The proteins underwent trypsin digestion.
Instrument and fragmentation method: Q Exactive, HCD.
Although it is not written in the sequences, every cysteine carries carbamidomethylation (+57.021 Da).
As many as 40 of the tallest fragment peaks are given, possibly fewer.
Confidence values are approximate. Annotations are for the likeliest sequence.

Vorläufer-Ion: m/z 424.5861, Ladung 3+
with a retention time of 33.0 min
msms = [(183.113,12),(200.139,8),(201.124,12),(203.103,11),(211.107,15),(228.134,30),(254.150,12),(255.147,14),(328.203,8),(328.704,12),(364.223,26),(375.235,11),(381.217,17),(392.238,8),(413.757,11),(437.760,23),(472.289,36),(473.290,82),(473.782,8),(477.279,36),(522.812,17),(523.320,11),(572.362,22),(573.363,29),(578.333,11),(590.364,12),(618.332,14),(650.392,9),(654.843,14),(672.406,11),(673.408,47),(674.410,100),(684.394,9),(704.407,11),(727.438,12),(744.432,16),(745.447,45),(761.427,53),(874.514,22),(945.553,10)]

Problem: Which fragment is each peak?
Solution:
477.28 y4
590.36 y5
704.41 y6
761.43 y7
381.22 y7²⁺
874.51 y8
437.76 y8²⁺
945.55 y9
522.81 y10²⁺
228.13 b2
578.33 y11-NH3²⁺
211.11 b2-NH3
200.14 a2

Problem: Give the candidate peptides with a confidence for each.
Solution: VQVALGNISSKR
Match probability: 0.99

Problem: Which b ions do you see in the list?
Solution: b2.